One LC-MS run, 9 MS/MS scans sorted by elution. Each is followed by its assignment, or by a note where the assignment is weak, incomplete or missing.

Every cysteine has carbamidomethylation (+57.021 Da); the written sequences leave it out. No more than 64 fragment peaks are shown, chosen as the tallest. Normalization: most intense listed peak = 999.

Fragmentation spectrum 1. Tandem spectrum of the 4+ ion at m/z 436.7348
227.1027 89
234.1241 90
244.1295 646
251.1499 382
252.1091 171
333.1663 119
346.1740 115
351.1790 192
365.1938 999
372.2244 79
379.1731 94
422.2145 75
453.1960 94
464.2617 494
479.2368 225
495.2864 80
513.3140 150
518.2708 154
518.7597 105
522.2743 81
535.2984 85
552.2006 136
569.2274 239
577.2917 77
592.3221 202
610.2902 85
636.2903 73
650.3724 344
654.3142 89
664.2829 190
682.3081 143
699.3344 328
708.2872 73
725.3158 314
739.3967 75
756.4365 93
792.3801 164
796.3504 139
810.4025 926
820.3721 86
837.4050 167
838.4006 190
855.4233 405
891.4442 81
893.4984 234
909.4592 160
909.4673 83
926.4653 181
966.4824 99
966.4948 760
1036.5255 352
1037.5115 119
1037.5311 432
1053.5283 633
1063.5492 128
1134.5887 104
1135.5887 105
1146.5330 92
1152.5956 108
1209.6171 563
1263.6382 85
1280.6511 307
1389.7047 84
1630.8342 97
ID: IHNVAGVCHRDLKPQ (confident)
Elemental formula: C74H122N26O21S; Specificity: one end was not made by the enzyme; Order not shown by the fragments: R10-L12, P14-Q15
Peaks accounted for: y2 at 244.1295 | y3 at 372.2244 | y6 at 756.4365 | y7 at 893.4984 | y8 at 1053.5283 | y9 at 1152.5956 | y10 at 1209.6171 | y11 at 1280.6511 | y14 at 1630.8342 | b2 at 251.1499 | b3 at 365.1938 | b4 at 464.2617 | b5 at 535.2984 | b6 at 592.3221 | y2-17 at 227.1027 | y9-18 at 1134.5887 | y11-17 at 1263.6382 | b5-17 at 518.2708 | int(HN) at 252.1091 | int(HNV) at 351.1790 | int(HNVA) at 422.2145 | int(RDLK) at 513.3140 | int(CHRD) at 569.2274 | y9-18 iso1 at 1135.5887

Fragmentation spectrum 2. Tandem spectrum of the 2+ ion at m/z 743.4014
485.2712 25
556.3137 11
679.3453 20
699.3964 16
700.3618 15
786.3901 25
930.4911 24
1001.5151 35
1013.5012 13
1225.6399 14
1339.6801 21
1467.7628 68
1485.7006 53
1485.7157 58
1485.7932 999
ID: KQEVAGSSPELVNK (fairly confident)
Elemental formula: C63H108N18O23; Specificity: one end was not made by the enzyme; Order not shown by the fragments: Q2-V4, G6-S7, P9-E10, L11-V12
Peaks accounted for: y6 at 699.3964 | y9 at 930.4911 | y10 at 1001.5151 | y13(2+) at 679.3453 | b4 at 485.2712 | b5 at 556.3137 | b7 at 700.3618 | b10 at 1013.5012 | b12 at 1225.6399 | b13 at 1339.6801 | prec at 1485.7932

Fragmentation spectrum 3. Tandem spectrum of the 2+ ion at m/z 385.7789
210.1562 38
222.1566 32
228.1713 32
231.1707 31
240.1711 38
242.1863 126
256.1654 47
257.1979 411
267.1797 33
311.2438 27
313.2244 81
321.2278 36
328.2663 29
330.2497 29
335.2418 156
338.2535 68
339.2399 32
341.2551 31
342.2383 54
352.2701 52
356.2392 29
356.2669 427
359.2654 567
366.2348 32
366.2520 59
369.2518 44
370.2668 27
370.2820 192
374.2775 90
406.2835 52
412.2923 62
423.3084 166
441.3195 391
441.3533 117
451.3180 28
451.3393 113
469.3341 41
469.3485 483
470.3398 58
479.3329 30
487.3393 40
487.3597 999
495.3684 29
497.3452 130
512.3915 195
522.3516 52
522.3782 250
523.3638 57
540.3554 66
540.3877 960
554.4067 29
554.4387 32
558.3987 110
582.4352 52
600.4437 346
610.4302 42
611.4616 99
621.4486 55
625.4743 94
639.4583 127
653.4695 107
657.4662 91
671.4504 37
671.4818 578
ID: VAIKKVL (confident)
Elemental formula: C37H71N9O8; Specificity: one end was not made by the enzyme; Order not shown by the fragments: none
Peaks accounted for: y2 at 231.1707 | y3 at 359.2654 | y4 at 487.3597 | y5 at 600.4437 | y6 at 671.4818 | b4 at 412.2923 | b5 at 540.3877 | b6 at 639.4583 | y3-18 at 341.2551 | y3-17 at 342.2383 | y4-18 at 469.3485 | b5-18 at 522.3782 | b5-17 at 523.3638 | b6-18 at 621.4486 | a5 at 512.3915 | a6 at 611.4616 | int(KV) at 228.1713 | int(IK) at 242.1863 | int(KK) at 257.1979 | int(AIK) at 313.2244 | int(KKV) at 356.2669 | int(IKK) at 370.2820 | int(AIKK) at 441.3195

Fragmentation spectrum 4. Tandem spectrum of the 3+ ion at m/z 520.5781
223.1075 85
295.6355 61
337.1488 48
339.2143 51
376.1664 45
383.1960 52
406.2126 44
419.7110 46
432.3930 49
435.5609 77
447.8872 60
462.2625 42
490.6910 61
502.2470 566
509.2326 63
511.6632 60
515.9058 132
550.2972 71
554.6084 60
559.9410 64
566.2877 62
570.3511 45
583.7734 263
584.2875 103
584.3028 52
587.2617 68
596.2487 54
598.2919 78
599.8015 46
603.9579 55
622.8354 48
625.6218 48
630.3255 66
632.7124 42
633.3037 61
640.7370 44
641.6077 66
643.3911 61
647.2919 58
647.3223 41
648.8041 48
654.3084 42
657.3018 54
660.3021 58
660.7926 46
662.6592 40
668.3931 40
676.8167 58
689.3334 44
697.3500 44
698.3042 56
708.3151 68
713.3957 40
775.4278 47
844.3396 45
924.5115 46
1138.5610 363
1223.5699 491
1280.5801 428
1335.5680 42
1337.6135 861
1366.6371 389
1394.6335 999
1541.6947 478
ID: RGGGRGSGFGGGYGGGGF (fairly confident)
Elemental formula: C66H94N24O21; Specificity: one end was not made by the enzyme; Order not shown by the fragments: R1-G12
Peaks accounted for: y2 at 223.1075 | y4 at 337.1488 | b12(2+) at 502.2470 | b13(2+) at 583.7734 | b14 at 1223.5699 | b15 at 1280.5801 | b16 at 1337.6135 | b17 at 1394.6335 | b16-18(2+) at 660.3021 | b16-17(2+) at 660.7926 | a17 at 1366.6371

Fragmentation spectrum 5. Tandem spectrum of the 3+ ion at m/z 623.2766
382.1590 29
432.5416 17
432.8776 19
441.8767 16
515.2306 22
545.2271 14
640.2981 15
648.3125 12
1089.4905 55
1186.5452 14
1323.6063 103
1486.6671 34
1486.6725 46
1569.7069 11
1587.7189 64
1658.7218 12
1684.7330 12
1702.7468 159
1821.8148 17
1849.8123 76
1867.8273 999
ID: REEIRCMNPHYTDF (fairly confident)
Elemental formula: C79H118N24O25S2; Specificity: one end was not made by the enzyme; Order not shown by the fragments: R1-N8
Peaks accounted for: y3 at 382.1590 | y4 at 545.2271 | b8 at 1089.4905 | b9 at 1186.5452 | b10 at 1323.6063 | b11 at 1486.6671 | b12 at 1587.7189 | b13 at 1702.7468 | b12-18 at 1569.7069 | b13-18 at 1684.7330 | prec at 1867.8273

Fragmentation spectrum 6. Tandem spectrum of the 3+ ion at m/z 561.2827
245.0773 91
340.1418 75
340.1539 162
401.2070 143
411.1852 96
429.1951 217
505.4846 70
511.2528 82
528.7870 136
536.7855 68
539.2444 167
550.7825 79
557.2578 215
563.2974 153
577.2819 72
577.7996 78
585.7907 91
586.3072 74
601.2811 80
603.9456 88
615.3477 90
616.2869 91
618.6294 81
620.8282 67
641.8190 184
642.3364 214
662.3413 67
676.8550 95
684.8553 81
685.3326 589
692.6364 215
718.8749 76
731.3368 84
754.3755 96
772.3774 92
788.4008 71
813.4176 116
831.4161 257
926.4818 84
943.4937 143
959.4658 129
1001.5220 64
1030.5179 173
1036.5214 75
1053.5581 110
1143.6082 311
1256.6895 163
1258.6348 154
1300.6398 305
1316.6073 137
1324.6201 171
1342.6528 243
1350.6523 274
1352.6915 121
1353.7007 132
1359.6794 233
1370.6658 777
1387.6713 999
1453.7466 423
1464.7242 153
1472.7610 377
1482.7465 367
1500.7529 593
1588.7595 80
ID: EDIAQKSKAEAESLY (confident)
Elemental formula: C72H116N18O28; Order not shown by the fragments: E1-D2, I3-A4, K6-S7, K8-E10
Peaks accounted for: y10(2+) at 563.2974 | b2 at 245.0773 | b4 at 429.1951 | b5 at 557.2578 | b7 at 772.3774 | b10(2+) at 550.7825 | b11(2+) at 586.3072 | b12 at 1300.6398 | b13 at 1387.6713 | b14 at 1500.7529 | b3-18 at 340.1539 | b4-18 at 411.1852 | b5-18 at 539.2444 | b7-18 at 754.3755 | b12-18(2+) at 641.8190 | b13-18(2+) at 685.3326 | b14-18 at 1482.7465 | a13 at 1359.6794 | a14 at 1472.7610

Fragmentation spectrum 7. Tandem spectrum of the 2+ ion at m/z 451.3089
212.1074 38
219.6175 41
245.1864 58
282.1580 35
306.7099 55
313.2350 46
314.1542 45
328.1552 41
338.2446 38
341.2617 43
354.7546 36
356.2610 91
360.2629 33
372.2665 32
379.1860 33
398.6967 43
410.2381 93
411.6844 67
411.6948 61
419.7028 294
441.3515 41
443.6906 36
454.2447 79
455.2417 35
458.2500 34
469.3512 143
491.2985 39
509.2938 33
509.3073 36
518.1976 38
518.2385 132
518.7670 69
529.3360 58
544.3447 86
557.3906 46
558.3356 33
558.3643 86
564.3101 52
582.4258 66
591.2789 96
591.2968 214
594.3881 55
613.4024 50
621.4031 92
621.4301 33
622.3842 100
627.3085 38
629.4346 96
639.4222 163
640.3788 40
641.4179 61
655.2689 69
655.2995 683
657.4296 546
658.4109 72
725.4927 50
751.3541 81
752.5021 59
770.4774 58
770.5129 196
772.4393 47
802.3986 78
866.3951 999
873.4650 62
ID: KKVISTLL (confident)
Elemental formula: C42H80N10O11; Specificity: one end was not made by the enzyme; Order not shown by the fragments: K1-I4, S5-T6
Peaks accounted for: y2 at 245.1864 | b4 at 469.3512 | b6 at 657.4296 | b7 at 770.5129 | b6-18 at 639.4222 | b7-18 at 752.5021 | a4 at 441.3515 | a6 at 629.4346

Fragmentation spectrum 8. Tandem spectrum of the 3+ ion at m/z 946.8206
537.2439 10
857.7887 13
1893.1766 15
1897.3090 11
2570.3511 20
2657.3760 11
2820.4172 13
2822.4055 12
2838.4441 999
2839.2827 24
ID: GHDQVTGHIISTTIGGKNGEPKQTISY (tentative)
Peaks accounted for: b5 at 537.2439 | b25 at 2570.3511 | b26 at 2657.3760 | prec at 2838.4441

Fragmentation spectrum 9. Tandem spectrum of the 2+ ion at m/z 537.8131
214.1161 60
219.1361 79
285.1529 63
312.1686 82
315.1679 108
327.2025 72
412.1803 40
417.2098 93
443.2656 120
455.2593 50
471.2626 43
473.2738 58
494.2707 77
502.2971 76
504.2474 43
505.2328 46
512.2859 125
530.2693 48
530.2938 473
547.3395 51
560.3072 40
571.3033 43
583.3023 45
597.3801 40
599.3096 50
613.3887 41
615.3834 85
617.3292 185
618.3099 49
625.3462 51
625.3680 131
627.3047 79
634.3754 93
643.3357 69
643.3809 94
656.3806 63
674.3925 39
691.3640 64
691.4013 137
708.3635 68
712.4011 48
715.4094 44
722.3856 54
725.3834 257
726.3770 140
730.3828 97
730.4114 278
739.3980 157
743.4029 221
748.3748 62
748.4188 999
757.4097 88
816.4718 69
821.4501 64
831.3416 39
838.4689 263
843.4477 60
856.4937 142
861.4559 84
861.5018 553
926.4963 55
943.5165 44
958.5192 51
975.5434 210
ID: VNLGGSKSISI (confident)
Elemental formula: C46H83N13O16; Specificity: one end was not made by the enzyme; Order not shown by the fragments: none
Peaks accounted for: y2 at 219.1361 | y5 at 547.3395 | y6 at 634.3754 | y7 at 691.4013 | y8 at 748.4188 | y9 at 861.5018 | y10 at 975.5434 | b2 at 214.1161 | b3 at 327.2025 | b7 at 656.3806 | b8 at 743.4029 | b9 at 856.4937 | b10 at 943.5165 | y8-18 at 730.4114 | y10-17 at 958.5192 | b8-18 at 725.3834 | b8-17 at 726.3770 | b9-18 at 838.4689 | b10-17 at 926.4963 | a8 at 715.4094 | int(NLG) at 285.1529 | int(LGGS) at 315.1679

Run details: In terms of species, the sample is from Arabidopsis thaliana. The study maps in vitro phosphorylation sites of the Arabidopsis phosphatase BSU1 (Kelch domain, phosphatase domain and full-length protein) expressed in baculovirus-infected insect cells. The proteins were analysed alone (control) or after incubation with the GSK3 kinase BIN2 expressed in E. coli, with ATP and MgCl2. The enzyme used for digestion was chymotrypsin.